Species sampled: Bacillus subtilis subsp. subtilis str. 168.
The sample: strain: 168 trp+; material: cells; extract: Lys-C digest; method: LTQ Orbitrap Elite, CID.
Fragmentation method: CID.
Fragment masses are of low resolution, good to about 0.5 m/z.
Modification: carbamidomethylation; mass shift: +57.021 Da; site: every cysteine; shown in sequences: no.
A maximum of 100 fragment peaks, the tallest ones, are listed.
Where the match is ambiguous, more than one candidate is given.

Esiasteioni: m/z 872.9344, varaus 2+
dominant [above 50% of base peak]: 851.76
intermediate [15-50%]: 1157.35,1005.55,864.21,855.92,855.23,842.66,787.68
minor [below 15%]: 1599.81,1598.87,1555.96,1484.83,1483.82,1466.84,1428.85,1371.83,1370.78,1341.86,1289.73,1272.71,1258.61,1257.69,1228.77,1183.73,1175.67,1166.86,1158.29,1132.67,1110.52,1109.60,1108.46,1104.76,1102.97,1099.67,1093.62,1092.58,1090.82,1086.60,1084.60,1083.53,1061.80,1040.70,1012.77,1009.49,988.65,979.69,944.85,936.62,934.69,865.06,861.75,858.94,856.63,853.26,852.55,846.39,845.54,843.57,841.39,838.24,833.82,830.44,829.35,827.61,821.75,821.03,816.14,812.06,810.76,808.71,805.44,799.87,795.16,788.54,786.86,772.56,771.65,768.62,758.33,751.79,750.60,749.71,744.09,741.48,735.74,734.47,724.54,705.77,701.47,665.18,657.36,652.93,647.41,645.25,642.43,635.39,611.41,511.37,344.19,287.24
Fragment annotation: 635.39 [y5], 979.69 [y8 +RST], 1009.49 [b8], 1110.52 [b9 +T], 1257.69 [b10 +F], 1370.78 [b11 +L], 1483.82 [b12 +I], 1598.87 [b13 +D], 1090.82 [y9-H2O], 1555.96 [y13-NH3], 1092.58 [b9-H2O], 1466.84 [b12-NH3], 864.21 [precursor-H2O(2+)], 1258.61 [b10+i], 1371.83 [b11+i], 1484.83 [b12+i], 1599.81 [b13+i]
Likeliest peptide: [Carbamyl]-EYMGIERSTFLIDK
Match confidence: 0.85
Could also be: something else, 0.15
PTMs: carbamylation on the N-terminus | Chemical formula: C77H121N19O25S | Calculated monoisotopic mass: 1743.8502 Da | Intensity explained: 18% | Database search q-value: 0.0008 | Protein: Peroxiredoxin Bcp (ygaF, Q796Y8) | Location: 114-127 | Organism: Bacillus subtilis | Precursor neutral mass: 1743.854 Da | Residues whose order the peaks leave open: E1-E6, R7-S8